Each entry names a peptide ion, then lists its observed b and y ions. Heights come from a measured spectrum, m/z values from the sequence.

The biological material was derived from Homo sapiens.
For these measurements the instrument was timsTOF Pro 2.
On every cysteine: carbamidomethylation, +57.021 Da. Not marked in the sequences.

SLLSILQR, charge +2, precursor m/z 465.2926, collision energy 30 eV
303.178, 266 (y2)
314.207, 148 (b3)
416.262, 226 (y3)
529.346, 184 (y4)
616.378, 999 (y5)
627.408, 263 (b6)
729.462, 658 (y6)
842.546, 154 (y7)

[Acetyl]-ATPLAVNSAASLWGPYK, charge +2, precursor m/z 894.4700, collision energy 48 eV
312.155, 306 (b3)
407.229, 611 (y3)
425.239, 323 (b4)
464.250, 999 (y4)
496.277, 417 (b5)
595.345, 452 (b6)
650.330, 370 (y5)
763.414, 364 (y6)
796.420, 165 (b8)
850.446, 182 (y7)
921.483, 270 (y8)
938.494, 53 (b10)
992.520, 206 (y9)
1079.552, 417 (y10)
1193.595, 288 (y11)
1292.663, 311 (y12)
1363.700, 423 (y13)
1478.764, 106 (b15)
1573.837, 347 (y15)

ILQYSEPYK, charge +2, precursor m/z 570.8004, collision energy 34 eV
310.176, 258 (y2)
355.234, 659 (b3)
407.229, 999 (y3)
623.304, 459 (y5)
786.367, 641 (y6)
831.425, 415 (b7)
914.425, 666 (y7)
1027.510, 302 (y8)

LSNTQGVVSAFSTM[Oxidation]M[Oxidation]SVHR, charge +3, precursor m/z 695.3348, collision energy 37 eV
312.178, 447 (y2)
315.166, 359 (b3)
411.246, 629 (y3)
416.214, 292 (b4)
490.718, 497 (y8^2)
498.278, 132 (y4)
544.273, 320 (b5)
564.252, 579 (y9^2)
599.771, 260 (y10^2)
601.294, 309 (b6)
643.287, 420 (y11^2)
645.314, 309 (y5)
692.821, 999 (y12^2)
700.362, 248 (b7)
742.355, 287 (y13^2)
770.866, 635 (y14^2)
792.349, 298 (y6)
885.419, 579 (y16^2)
893.397, 403 (y7)
942.441, 441 (y17^2)
980.429, 795 (y8)
985.957, 519 (y18^2)
1104.568, 105 (b11)
1127.497, 193 (y9)
1198.534, 613 (y10)
1285.566, 519 (y11)
1384.635, 210 (y12)
1540.725, 182 (y14)

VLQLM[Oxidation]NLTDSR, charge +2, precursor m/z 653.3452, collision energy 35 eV
341.218, 777 (b3)
377.178, 814 (y3)
454.302, 542 (b4)
478.226, 999 (y4)
705.353, 518 (y6)
852.388, 715 (y7)
965.472, 703 (y8)
1093.531, 777 (y9)

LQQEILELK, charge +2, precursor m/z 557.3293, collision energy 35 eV
242.150, 755 (b2)
389.239, 473 (y3)
499.251, 336 (b4)
502.324, 999 (y4)
612.335, 305 (b5)
615.408, 694 (y5)
744.450, 534 (y6)
854.462, 420 (b7)
872.509, 762 (y7)
1000.567, 420 (y8)

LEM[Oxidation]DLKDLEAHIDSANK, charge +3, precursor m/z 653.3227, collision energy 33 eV
261.156, 442 (y2)
390.169, 958 (b3)
419.225, 614 (y4)
428.220, 679 (y8^2)
492.741, 74 (y9^2)
505.196, 540 (b4)
534.252, 688 (y5)
549.283, 884 (y10^2)
606.796, 524 (y11^2)
618.280, 672 (b5)
647.336, 999 (y6)
656.316, 90 (b11^2)
670.844, 835 (y12^2)
727.386, 573 (y13^2)
784.395, 319 (y7)
855.432, 205 (y8)
858.417, 720 (y15^2)
861.402, 516 (b7)
906.428, 786 (b16^2)
984.474, 557 (y9)
1097.559, 434 (y10)
1103.529, 287 (b9)
1174.566, 639 (b10)
1212.585, 393 (y11)

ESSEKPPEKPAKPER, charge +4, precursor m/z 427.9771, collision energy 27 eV
349.203, 741 (y6^2)
401.214, 609 (y3)
413.251, 440 (y7^2)
526.298, 390 (y9^2)
529.309, 371 (y4)
574.825, 999 (y10^2)
600.346, 402 (y5)
638.872, 502 (y11^2)
697.399, 647 (y6)
755.357, 63 (b7)
825.494, 270 (y7)
954.537, 295 (y8)
1051.589, 151 (y9)

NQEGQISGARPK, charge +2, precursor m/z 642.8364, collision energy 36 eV
243.109, 633 (b2)
400.267, 196 (y3)
429.173, 580 (b4)
528.325, 633 (y5)
557.231, 161 (b5)
615.357, 999 (y6)
670.315, 963 (b6)
728.441, 348 (y7)
913.521, 294 (y9)
1041.507, 535 (b10)
1042.564, 196 (y10)

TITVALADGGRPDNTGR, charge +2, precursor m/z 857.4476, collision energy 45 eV
316.187, 396 (b3)
415.255, 547 (b4)
447.231, 999 (y4)
486.292, 641 (b5)
659.311, 575 (y6)
785.440, 368 (b8)
815.412, 415 (y7)
929.455, 688 (y9)
1055.584, 575 (b11)
1267.664, 217 (b13)

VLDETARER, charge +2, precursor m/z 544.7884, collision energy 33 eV
328.187, 843 (b3)
460.263, 999 (y3)
632.347, 366 (y5)
761.390, 555 (y6)
876.417, 666 (y7)
914.458, 444 (b8)
989.501, 843 (y8)

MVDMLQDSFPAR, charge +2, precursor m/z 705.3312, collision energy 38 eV
343.209, 277 (y3)
346.143, 999 (b3)
477.184, 545 (b4)
490.277, 303 (y4)
577.309, 471 (y5)
590.268, 324 (b5)
692.336, 640 (y6)
718.326, 311 (b6)
820.395, 636 (y7)
833.353, 48 (b7)
933.479, 298 (y8)
1064.519, 190 (y9)
1067.454, 394 (b9)
1179.546, 121 (y10)
1235.543, 182 (b11)
1278.615, 43 (y11)

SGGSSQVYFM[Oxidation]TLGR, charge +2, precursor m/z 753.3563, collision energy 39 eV
289.114, 999 (b4)
446.272, 563 (y4)
504.205, 127 (b6)
593.308, 572 (y5)
603.273, 427 (b7)
740.376, 481 (y6)
766.337, 418 (b8)
903.439, 745 (y7)
913.405, 400 (b9)
1002.508, 327 (y8)
1060.440, 118 (b10)
1130.566, 164 (y9)
1217.598, 300 (y10)
1304.630, 436 (y11)
1331.594, 182 (b13)

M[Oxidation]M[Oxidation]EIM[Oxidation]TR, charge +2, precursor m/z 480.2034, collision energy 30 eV
295.078, 999 (b2)
423.202, 973 (y3)
536.286, 389 (y4)
665.329, 856 (y5)
812.364, 804 (y6)